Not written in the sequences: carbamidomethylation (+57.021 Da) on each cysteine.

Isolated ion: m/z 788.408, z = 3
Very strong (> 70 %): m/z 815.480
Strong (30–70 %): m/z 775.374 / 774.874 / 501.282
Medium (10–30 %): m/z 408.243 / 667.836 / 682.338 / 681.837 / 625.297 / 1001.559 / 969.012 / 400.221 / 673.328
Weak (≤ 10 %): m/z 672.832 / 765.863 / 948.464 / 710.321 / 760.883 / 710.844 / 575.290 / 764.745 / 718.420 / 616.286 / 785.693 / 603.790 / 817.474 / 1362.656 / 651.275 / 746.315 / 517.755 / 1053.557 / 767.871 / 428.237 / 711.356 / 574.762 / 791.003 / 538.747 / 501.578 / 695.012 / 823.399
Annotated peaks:
y6	718.42
y7	815.48
y7(2+)	408.24
y8	1001.56
y8(2+)	501.28
y20(2+)	1053.56
b13(2+)	574.76
b14(2+)	625.30
b15	1362.66
b15(2+)	681.84
b16(2+)	774.87
b17(2+)	823.40
b14-H2O(2+)	616.29
b15-H2O(2+)	672.83
b16-H2O(2+)	765.86
b15-H2O(2+) 13C	673.33
b15(2+) 13C	682.34
b16(2+) 13C	775.37
Suggested sequence: AGEGIGGPHTGVDTIWPMSIVLR
Reliability: fairly high, 90%
Lower-ranked matches: -
Modified residues: none
Molecular formula: C105H167N29O31S
Calculated mass: 2362.2104 Da
Backbone bonds with an ion: 6 of 22
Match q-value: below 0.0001
Residues whose order the peaks leave open: A1-E3, G4-D13, M18-R23

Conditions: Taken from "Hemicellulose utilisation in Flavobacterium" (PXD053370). Species: Flavobacterium sp. F52. Protease: trypsin. The mass spectrometer was Orbitrap Fusion.